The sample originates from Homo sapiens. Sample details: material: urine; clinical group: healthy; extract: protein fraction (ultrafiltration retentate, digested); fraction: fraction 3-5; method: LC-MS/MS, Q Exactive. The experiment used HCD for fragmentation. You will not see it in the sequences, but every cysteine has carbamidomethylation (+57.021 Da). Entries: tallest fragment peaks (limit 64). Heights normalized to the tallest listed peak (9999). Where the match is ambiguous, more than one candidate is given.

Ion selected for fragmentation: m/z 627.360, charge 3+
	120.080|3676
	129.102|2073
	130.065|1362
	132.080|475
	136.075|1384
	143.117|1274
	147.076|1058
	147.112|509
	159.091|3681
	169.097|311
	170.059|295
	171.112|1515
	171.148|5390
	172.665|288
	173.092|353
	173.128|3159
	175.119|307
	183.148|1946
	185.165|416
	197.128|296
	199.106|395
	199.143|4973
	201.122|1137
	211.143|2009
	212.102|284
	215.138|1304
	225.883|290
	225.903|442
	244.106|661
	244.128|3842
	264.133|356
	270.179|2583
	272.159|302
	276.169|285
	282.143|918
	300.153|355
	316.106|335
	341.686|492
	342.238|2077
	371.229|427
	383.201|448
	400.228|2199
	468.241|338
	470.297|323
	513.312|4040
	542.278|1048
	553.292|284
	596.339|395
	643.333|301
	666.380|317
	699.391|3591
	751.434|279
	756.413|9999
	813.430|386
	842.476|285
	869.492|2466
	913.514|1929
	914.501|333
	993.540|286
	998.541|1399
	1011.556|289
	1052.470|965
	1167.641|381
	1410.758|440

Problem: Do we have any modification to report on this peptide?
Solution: No modifications to list.

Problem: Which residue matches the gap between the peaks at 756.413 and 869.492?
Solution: Here the gap is 113.079, a match for leucine or isoleucine (L/I) with its residue mass of 113.084.

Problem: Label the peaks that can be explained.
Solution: internal-VA-CO at 143.117 | y1 at 147.076 | Imm-W at 159.091 | internal-VA at 171.112 | a2 at 171.148 | internal-VT-CO at 173.128 | internal-TL-H2O at 197.128 | internal-TP at 199.106 | b2 at 199.143 | internal-VT at 201.122 | internal-TL at 215.138 | internal-GW at 244.106 | y2 at 244.128 | b3 at 270.179 | internal-AVT at 272.159 | internal-TPT-H2O at 282.143 | internal-TPT at 300.153 | y5-NH3^2+ at 341.686 | internal-VAVT at 371.229 | y3-NH3 at 383.201 | y3 at 400.228 | b5 at 470.297 | y4 at 513.312 | internal-PTTLE at 542.278 | y5 at 699.391 | b8-H2O at 751.434 | y6 at 756.413 | y7 at 869.492 | y8 at 998.541 | b10 at 1011.556 | y12 at 1410.758

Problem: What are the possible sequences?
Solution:
#1 VVAVTPTTLELGWLRPQ [0.99]

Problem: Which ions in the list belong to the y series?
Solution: y1, y2, y3, y4, y5, y6, y7, y8 and y12.

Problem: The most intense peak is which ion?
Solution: At m/z 756.413: y6, corresponding to the last 6 residues (GWLRPQ), charge 1+.

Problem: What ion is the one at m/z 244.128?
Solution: That's y2 at m/z 244.128, in other words the last 2 residues (PQ), charge 1+.

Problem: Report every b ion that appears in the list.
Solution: b2, b3, b5 and b10.